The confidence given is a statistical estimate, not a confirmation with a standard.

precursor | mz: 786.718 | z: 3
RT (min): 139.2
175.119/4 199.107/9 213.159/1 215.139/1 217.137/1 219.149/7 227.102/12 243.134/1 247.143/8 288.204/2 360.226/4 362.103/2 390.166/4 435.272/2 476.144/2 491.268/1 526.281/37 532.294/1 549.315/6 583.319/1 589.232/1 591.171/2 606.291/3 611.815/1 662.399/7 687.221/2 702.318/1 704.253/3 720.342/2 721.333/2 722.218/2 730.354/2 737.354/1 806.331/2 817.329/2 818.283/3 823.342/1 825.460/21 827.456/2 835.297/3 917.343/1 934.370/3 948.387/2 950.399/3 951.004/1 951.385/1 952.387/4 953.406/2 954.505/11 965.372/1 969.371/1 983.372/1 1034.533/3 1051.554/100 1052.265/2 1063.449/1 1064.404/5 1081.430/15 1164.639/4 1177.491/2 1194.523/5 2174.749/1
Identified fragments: 175.119 [y1] | 288.204 [y2] | 435.272 [y3] | 549.315 [y4] | 662.399 [y5] | 825.460 [y6] | 954.505 [y7] | 1051.554 [y8] | 526.281 [y8²⁺] | 1164.639 [y9] | 247.143 [b2] | 360.226 [b3] | 491.268 [b4] | 606.291 [b5] | 720.342 [b6] | 823.342 [b7] | 952.387 [b8] | 1081.430 [b9] | 1194.523 [b10] | 532.294 [y4-NH3] | 1034.533 [y8-NH3] | 702.318 [b6-H2O] | 806.331 [b7-NH3] | 934.370 [b8-H2O] | 1064.404 [b9-NH3] | 1177.491 [b10-NH3] | 219.149 [a2] | 199.107 [PE-CO internal] | 215.139 [EL-CO internal] | 227.102 [PE internal] | 243.134 [EL internal] | 362.103 [CEE internal] | 390.166 [PEY internal] | 476.144 [NCEE internal]
Best candidate: VFIMDNCEELIPEYLNFIR - 0.99
Molecular formula: C108H164N24O31S2; Calculated monoisotopic mass: 2357.1436 Da; Explained intensity: 86%; Bonds covered: 17 of 18; Precursor neutral mass: 2357.132 Da; Order not shown by the fragments: V1-F2

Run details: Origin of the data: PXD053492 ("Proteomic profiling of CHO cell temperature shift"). The sample was sourced from Cricetulus griseus. Sample conditions: strain: CHO-K1 (monoclonal antibody producing); material: cells; medium: SFM-II; treatment: 37 °C (no shift). Proteins were proteolysed with trypsin. The spectra come from Orbitrap Eclipse, and fragmentation was by HCD.